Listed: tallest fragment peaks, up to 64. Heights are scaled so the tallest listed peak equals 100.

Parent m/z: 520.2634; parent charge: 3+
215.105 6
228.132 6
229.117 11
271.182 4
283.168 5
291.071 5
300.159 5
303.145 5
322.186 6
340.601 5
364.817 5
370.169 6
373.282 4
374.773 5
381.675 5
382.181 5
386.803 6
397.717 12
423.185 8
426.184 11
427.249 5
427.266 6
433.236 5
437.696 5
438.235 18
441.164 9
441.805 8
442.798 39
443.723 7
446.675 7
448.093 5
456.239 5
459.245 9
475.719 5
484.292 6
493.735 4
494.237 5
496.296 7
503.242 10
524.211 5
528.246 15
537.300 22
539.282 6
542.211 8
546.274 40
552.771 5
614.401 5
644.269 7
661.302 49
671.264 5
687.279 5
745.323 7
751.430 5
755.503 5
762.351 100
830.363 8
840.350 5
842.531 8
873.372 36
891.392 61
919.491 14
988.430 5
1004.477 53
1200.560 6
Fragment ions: 322.186 -> y2 +FR, 459.245 -> y3 +H, 546.274 -> y4 +S, 661.302 -> y5 +D, 762.351 -> y6 +T, 381.675 -> y6^2+, 891.392 -> y7 +E, 1004.477 -> y8 +L, 228.132 -> b2 +QV, 456.239 -> b4 +ID, 644.269 -> y5-NH3, 745.323 -> y6-NH3, 873.372 -> y7-H2O, 493.735 -> y8-H2O^2+, 1200.560 -> y10-H2O, 438.235 -> b4-H2O, 537.300 -> b5-H2O, 229.117 -> int(ID), 494.237 -> y8-H2O^2+ iso1
First choice: QVIDVLETDSHFR [99%]
Chemical formula: C68H107N19O23
Mass error: -6.6 ppm
Intensity explained: 58%
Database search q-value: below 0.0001
From protein: Nucleobindin 2 (NUCB2, F6Q8A8)
Order not shown by the fragments: Q1-V2, I3-D4, F12-R13

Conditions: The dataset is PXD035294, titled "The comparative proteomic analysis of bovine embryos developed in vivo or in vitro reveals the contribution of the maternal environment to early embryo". Sampled organism(s): Bos taurus. Recorded for this sample: material: pool of 4 embryos; time: 8-12 cell stage. The protease here was trypsin. Run on timsTOF.